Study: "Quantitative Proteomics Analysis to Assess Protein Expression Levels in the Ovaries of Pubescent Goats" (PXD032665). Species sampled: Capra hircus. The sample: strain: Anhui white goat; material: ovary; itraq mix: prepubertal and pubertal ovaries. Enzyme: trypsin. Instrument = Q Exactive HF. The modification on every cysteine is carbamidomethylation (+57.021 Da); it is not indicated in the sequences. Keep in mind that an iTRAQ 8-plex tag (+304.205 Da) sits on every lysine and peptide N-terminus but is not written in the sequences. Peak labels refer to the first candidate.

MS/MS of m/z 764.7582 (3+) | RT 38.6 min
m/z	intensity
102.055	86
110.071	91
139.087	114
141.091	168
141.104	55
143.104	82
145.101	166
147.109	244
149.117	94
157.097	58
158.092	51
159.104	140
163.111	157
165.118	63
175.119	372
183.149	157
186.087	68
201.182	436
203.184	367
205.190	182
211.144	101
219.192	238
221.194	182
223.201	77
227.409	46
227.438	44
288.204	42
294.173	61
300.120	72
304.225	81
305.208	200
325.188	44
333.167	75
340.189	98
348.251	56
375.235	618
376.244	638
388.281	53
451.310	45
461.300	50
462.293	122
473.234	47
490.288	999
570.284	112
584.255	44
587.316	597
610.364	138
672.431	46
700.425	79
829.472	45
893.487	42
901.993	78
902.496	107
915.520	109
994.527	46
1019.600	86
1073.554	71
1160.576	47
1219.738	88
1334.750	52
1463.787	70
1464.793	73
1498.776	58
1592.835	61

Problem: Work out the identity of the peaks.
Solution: {"Imm-E": 102.06, "y1-NH3": 158.09, "y1": 175.12, "PL-CO internal": 183.15, "PL internal": 211.14, "y2": 288.20, "PDS internal": 300.12, "tag ion": 305.21, "NPL internal": 325.19, "a1": 348.25, "y3": 375.24, "b1": 376.24, "a2": 462.29, "y4-NH3": 473.23, "b2": 490.29, "y5-NH3": 570.28, "PLEEN[Deamidated] internal": 584.26, "y5": 587.32, "y8++": 610.36, "a4": 672.43, "b4": 700.43, "b5": 829.47, "b11-NH3++": 893.49, "b11++": 901.99, "b11++ isotope": 902.50, "b13-NH3++": 994.53, "y6": 1019.60, "b7": 1073.55, "b8": 1160.58, "y8": 1219.74, "y9": 1334.75, "y10": 1463.79, "y10 isotope": 1464.79, "y11": 1592.84}

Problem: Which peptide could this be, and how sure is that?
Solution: ANPLEEN[Deamidated]SLKPDSLR - very high

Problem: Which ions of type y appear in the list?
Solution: y1, y2, y3, y5, y6, y8, y9, y10 and y11.

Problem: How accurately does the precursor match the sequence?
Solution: Calculated m/z: 764.7600; error: -2.4 ppm.